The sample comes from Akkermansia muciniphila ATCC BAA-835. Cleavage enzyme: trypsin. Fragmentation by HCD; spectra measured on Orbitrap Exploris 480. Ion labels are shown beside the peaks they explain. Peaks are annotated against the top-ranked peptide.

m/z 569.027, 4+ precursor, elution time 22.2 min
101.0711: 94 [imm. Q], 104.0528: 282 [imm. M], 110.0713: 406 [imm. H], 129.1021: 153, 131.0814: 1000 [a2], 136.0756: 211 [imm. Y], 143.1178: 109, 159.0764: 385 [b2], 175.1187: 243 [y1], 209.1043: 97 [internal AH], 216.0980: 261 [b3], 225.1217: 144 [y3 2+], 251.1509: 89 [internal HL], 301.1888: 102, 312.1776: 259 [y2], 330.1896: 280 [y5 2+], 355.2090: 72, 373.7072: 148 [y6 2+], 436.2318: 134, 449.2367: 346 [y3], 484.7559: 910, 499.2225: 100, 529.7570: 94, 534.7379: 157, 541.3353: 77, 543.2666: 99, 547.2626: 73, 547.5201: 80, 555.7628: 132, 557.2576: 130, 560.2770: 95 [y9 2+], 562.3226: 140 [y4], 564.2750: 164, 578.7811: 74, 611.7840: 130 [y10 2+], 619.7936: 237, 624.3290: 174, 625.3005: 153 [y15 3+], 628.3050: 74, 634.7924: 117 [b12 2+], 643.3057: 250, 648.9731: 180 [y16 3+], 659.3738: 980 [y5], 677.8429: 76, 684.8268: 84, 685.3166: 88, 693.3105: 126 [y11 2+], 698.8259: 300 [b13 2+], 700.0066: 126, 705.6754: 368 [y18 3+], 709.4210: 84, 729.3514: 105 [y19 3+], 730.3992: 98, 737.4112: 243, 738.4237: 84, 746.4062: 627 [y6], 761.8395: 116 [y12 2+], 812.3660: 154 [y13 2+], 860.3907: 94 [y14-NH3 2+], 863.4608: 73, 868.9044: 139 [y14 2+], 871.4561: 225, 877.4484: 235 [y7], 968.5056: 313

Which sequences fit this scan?
SAGLAHLTHYCNQMSPLHHR
ID confidence: confident, 99%
Probable co-eluting peptide: MNKLHIPPLDEQAAK (3+, m/z 568.98): b5 (624.3290), b6 (737.4112), y8 (871.4561), y9 (968.5056)